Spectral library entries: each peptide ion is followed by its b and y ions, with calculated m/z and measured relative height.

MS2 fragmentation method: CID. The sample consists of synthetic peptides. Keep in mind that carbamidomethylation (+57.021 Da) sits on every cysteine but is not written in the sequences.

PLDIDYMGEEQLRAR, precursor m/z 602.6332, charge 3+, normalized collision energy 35
175.119 1 y1
211.144 3 b2
246.156 1 y2
258.174 1 y4++
322.204 1 y5++
326.171 6 b3
386.725 1 y6++
402.257 1 y3
439.255 2 b4
451.246 1 y7++
479.757 2 y8++
515.341 1 y4
545.277 5 y9++
554.282 3 b5
626.809 10 y10++
643.400 1 y5
684.322 21 y11++
717.345 2 b6
740.864 11 y12++
772.442 1 y6
780.872 1 b13++
798.378 100 y13++
816.390 1 b14++
848.386 1 b7
854.920 24 y14++
901.485 1 y7
905.407 1 b8
958.506 1 y8
1034.450 1 b9
1089.547 1 y9
1163.493 1 b10
1291.551 1 b11

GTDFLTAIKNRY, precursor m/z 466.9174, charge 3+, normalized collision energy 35
159.076 7 b2
182.081 1 y1
274.103 2 b3
290.664 2 y4++
338.182 1 y2
347.206 1 y5++
382.724 3 y6++
421.172 2 b4
433.248 8 y7++
452.225 2 y3
474.263 1 b9++
489.790 14 y8++
534.256 1 b5
563.324 16 y9++
580.320 1 y4
609.336 1 b11++
620.838 100 y10++
635.304 1 b6
671.362 1 y11++
693.404 1 y5
706.341 1 b7
764.441 1 y6
819.425 1 b8

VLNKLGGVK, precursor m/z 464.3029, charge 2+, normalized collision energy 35
147.113 19 y1
213.160 30 b2
228.152 4 b4++
237.158 1 y5++
246.181 3 y2
301.205 3 y6++
303.203 1 y3
313.205 18 b6++
327.203 10 b3
341.716 10 b7++
358.227 67 y7++
360.224 15 y4
391.250 14 b8++
414.769 65 y8++
473.308 20 y5
568.382 21 b5
601.403 17 y6
625.403 2 b6
682.425 7 b7
715.446 100 y7
781.493 52 b8
828.530 6 y8